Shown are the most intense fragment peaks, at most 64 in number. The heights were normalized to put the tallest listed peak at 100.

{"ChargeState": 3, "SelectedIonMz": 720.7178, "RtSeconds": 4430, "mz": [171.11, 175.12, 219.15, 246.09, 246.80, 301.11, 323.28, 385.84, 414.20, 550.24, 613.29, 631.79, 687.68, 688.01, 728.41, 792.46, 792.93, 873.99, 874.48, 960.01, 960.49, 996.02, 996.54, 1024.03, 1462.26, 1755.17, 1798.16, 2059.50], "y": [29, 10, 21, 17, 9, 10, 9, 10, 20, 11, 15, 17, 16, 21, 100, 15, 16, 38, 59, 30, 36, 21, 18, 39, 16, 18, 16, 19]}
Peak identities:
728.41,y12^2
1024.03,y18^2
873.99,y14^2
960.01,y16^2
171.11,b2
414.20,b5
792.46,y13^2
Proposed peptide: IGAGDYQPTEQDILRTRVK, strong
PTMs: none
Molecular formula: C93H154N28O31
Calculated monoisotopic mass: 2159.1335 Da
Error: -0.9 ppm
Share of listed intensity explained: 41%
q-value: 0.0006
Protein: Guanine nucleotide-binding protein G(o) subunit alpha (Gnao1, P18872)
Residues: 163-181
Residues the ladder does not order: G4-D5, P8-K19

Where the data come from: In terms of species, the sample is from Mus musculus. Sample details: material: retina; genotype: Pde6b rd10 homozygous; health: retinitis pigmentosa model; time: postnatal day 38; setting: dark rearing to postnatal day 28, then cyclic light rearing for 9 days; sex: male. The peptides come from proteins digested with trypsin. The instrument in this experiment was Q Exactive; ions were fragmented by HCD.